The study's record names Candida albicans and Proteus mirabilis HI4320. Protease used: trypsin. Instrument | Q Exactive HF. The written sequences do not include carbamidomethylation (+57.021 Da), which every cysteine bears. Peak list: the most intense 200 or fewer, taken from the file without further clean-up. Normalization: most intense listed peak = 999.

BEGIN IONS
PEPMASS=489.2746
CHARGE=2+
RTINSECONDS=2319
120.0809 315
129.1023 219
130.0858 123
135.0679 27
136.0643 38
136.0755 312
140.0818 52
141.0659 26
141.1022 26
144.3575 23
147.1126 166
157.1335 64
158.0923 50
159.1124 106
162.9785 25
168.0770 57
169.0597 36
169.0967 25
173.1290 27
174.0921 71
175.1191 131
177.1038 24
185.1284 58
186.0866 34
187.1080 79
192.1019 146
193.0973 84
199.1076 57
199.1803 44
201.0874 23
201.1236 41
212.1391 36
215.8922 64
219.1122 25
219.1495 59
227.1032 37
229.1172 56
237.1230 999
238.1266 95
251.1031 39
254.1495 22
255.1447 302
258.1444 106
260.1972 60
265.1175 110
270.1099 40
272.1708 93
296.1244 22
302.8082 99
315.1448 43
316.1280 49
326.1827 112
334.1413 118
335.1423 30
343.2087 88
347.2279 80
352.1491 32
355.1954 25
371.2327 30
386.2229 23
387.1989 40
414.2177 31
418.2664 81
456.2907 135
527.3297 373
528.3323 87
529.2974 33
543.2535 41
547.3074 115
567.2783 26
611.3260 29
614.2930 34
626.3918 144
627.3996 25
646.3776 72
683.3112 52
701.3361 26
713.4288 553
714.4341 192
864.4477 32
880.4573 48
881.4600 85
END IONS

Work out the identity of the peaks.
136.0755 immonium Y, 141.1022 AP-28 internal, 157.1335 AI-28 internal, 158.0923 y1-17, 159.1124 SV-28 internal, 169.0967 AP internal, 175.1191 y1, 185.1284 AI internal, 187.1080 SV internal, 237.1230 a2, 238.1266 a2 isotope, 251.1031 YS internal, 255.1447 y2-17, 258.1444 SVA internal, 265.1175 b2, 272.1708 y2, 326.1827 y3-17, 334.1413 b3-18, 335.1423 b3-18 isotope, 343.2087 y3, 352.1491 b3, 456.2907 y4, 527.3297 y5, 528.3323 y5 isotope, 626.3918 y6, 627.3996 y6 isotope, 713.4288 y7, 714.4341 y7 isotope

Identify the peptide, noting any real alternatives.
TYSVAIAPR (confidence 99%)